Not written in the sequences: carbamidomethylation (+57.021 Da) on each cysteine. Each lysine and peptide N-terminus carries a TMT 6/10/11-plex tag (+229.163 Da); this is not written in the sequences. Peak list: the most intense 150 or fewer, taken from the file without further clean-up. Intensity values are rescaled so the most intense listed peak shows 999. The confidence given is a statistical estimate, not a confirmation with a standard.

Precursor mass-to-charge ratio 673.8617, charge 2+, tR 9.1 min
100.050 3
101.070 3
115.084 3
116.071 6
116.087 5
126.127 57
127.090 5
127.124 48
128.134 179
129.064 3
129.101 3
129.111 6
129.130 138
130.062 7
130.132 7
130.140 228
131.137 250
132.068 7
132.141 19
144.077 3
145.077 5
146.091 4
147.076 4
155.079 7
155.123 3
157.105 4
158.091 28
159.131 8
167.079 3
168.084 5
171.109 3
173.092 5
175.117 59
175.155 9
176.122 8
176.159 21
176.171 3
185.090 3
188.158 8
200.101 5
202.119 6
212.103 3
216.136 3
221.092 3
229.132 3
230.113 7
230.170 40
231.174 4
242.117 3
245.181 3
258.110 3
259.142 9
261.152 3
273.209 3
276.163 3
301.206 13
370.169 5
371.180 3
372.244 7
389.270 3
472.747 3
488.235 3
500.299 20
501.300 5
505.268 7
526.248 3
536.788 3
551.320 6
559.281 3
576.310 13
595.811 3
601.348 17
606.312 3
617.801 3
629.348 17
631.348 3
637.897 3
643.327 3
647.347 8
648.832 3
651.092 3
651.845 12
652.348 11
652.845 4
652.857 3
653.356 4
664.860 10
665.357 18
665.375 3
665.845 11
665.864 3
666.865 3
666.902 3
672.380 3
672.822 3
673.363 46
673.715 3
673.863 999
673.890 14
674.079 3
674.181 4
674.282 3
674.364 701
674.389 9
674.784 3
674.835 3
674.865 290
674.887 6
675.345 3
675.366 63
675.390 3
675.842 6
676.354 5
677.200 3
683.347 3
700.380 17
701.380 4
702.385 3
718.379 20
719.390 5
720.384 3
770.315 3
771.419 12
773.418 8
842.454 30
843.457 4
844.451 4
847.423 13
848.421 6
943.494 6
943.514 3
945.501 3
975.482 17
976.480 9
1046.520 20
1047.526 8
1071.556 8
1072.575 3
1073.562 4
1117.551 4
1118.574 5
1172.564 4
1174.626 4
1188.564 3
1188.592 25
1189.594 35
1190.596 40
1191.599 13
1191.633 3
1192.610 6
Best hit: AAQEAAATQTR
Probability: 99%
Theoretical neutral mass: 1345.7153 Da | Mass error: -4.8 ppm | Intensity explained: 60% | Bonds covered: 10 of 10 | Observed mass: 1345.709 Da
Fragment ions: 175.117 = y1, 276.163 = y2, 505.268 = y4, 576.310 = y5, 647.347 = y6, 718.379 = y7, 847.423 = y8, 975.482 = y9, 488.235 = y9^2+, 1046.520 = y10, 301.206 = b1, 372.244 = b2, 500.299 = b3, 629.348 = b4, 700.380 = b5, 771.419 = b6, 842.454 = b7, 943.514 = b8, 1071.556 = b9, 158.091 = y1-17, 259.142 = y2-17, 559.281 = y5-17, 683.347 = b5-17, 273.209 = a1, 601.348 = a4, 664.860 = parent-18^2+, 665.357 = parent-17^2+, 673.863 = parent^2+, 155.079 = internal-AT-18, 173.092 = internal-AT, 200.101 = internal-AQ, 202.119 = internal-TQ-28, 212.103 = internal-TQ-18, 230.113 = internal-TQ, 258.110 = internal-QE, 101.070 = immonium Q, 230.170 = tag ion, 126.127 = reporter, 127.124 = reporter, 128.134 = reporter, 129.130 = reporter, 130.132 = reporter, 130.140 = reporter, 131.137 = reporter, 132.141 = reporter isotope, 176.122 = y1 isotope, 231.174 = tag ion isotope, 501.300 = b3 isotope, 665.864 = parent-17^2+ isotope, 701.380 = b5 isotope, 702.385 = b5 2nd isotope, 843.457 = b7 isotope, 848.421 = y8 isotope, 976.480 = y9 isotope, 1047.526 = y10 isotope

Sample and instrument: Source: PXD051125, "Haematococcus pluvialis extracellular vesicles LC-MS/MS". Sample conditions: organism: Haematococcus pluvialis; material: extracellular vesicles from culture medium; treatment: high light (350 µmol/m2/s) and sodium acetate (45 mM) stress; extract: exosome protein extraction kit, tryptic peptides; method: TMT labelling, HPLC fractionation, LC-MS/MS. The protease here was trypsin.